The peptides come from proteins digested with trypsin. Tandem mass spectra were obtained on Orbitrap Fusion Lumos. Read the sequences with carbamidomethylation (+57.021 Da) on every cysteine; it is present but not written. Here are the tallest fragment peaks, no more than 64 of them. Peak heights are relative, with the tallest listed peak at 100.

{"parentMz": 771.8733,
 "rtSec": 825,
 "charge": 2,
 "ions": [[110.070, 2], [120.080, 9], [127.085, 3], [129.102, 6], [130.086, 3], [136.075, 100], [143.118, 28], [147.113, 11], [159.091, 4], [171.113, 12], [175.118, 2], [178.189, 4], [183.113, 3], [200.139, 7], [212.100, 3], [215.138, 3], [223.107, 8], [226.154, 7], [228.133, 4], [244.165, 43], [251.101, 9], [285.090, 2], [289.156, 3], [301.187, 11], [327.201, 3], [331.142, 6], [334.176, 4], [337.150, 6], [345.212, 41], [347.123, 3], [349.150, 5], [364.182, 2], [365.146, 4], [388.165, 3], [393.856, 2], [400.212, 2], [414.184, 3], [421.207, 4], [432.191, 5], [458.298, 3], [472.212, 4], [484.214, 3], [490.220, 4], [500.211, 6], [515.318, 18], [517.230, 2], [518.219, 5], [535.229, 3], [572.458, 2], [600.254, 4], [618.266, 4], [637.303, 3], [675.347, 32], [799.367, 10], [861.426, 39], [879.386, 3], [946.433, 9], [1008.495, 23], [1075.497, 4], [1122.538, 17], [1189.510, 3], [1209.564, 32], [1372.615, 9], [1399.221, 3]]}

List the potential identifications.
#1 GLYSNFWCGITPK 0.99

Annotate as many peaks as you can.
136.075  Y immonium
244.165  y2
345.212  y3
861.426  y7
675.347  y6
1209.564  y10
143.118  a2
1008.495  y8
515.318  y5
1122.538  y9
171.113  b2
147.113  y1
120.080  F immonium
251.101  internal-YS
223.107  internal-YS-CO
226.154  y2-H2O
331.142  internal-CGI
129.102  y1-H2O
432.191  internal-CGIT
349.150  internal-SNF
518.219  b5-NH3
159.091  W immonium
334.176  b3
365.146  internal-YSN
421.207  b4
327.201  y3-H2O
535.229  internal-SNFW
458.298  y4
215.138  internal-IT
130.086  y1-NH3

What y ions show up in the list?
y1, y2, y3, y4, y5, y6, y7, y8, y9 and y10.

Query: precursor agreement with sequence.
Theoretical m/z 771.8741; mass error -1.1 ppm.

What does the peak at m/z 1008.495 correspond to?
Ion y8 is the peak at m/z 1008.495: the last 8 residues (FWCGITPK), charge 1+.

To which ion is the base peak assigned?
Assignment for m/z 136.075: Y immonium, i.e. the immonium ion of tyrosine.